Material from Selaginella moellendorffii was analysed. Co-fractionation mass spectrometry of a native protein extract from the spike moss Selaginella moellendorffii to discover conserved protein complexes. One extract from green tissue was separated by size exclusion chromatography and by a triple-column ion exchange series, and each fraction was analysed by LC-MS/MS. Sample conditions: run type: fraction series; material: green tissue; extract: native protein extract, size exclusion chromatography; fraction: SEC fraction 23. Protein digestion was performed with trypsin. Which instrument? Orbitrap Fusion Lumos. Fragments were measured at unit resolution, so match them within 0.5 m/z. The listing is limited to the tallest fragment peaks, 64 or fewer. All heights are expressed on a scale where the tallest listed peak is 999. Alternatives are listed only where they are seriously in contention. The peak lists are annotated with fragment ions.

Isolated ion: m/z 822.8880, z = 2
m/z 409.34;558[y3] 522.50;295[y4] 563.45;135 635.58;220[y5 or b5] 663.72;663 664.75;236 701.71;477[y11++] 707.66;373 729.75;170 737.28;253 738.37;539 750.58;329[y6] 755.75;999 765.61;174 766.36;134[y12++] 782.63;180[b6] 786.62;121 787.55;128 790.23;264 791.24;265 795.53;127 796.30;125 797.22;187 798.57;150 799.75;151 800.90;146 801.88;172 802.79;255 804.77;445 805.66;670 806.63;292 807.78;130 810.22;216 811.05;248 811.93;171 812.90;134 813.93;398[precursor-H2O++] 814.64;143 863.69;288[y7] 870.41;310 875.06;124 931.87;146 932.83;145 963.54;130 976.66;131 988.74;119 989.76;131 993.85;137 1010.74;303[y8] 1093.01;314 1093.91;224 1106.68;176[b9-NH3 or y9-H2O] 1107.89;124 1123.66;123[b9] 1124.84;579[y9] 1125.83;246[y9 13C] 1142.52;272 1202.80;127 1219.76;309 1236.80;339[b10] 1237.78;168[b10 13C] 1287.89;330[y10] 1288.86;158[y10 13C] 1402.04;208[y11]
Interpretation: NENYNM[+15.9949]LDLIAYR
Confidence: 99%
Other possibilities: none
Modified residues: oxidation on M6 | Mass error: +0.1 ppm | Backbone bonds with an ion: 9 of 12 | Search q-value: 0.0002 | Neutral mass: 1643.761 Da | Order not shown by the fragments: D8-L9, A11-R13